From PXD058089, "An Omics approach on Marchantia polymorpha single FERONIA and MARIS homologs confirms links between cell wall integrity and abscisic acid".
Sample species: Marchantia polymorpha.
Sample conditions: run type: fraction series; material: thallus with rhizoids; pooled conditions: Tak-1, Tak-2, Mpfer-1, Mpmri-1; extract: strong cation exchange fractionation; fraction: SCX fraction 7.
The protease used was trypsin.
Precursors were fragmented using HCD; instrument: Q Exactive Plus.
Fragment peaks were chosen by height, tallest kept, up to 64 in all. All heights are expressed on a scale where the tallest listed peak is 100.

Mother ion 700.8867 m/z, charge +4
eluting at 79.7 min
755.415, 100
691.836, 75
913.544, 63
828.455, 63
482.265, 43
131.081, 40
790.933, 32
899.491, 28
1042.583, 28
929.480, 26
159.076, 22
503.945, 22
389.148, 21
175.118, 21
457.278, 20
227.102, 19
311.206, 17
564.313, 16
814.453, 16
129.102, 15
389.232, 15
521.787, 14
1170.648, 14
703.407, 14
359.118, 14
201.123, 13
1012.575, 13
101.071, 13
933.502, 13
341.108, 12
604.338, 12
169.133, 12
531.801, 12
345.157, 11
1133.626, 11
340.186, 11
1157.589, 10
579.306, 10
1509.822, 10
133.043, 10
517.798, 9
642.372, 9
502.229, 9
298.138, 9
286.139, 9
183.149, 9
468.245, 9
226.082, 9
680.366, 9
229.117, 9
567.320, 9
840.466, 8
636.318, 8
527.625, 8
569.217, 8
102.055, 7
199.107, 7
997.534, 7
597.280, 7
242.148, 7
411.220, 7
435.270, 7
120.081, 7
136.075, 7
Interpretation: SAPVKNPLQADVAPELQEPIVEATKR (confidence 99%)
Modified residues: none | Mass error: +1.7 ppm | Intensity explained: 46% | Cleavages seen: 14 of 25 | Protein: SUI1 domain-containing protein (MARPO_0055s0060, A0A2R6WVD0) | Position in protein: 84-109 | Taxon: Marchantia polymorpha | Precursor neutral mass: 2799.518 Da | Order taken from the database: S1-A2, P3-K5, N6-L8, A10-D11, P14-E15, P19-I20, E22-K25
Fragment matches:
immonium Q 101.071
immonium E 102.055
a2 131.081
b2 159.076
y1 175.118
b5++ 242.148
internal ADV 286.139
internal APE 298.138
internal PEL 340.186
internal APEL 411.220
y8++ 457.278
internal PELQ 468.245
y13+++ 503.945
y14+++ 527.625
y5 604.338
y11++ 642.372
y6 703.407
y13++ 755.415
y14++ 790.933
y15++ 840.466
y8 913.544
y17++ 933.502
y18++ 997.534
y9 1042.583
y10 1170.648
y13 1509.822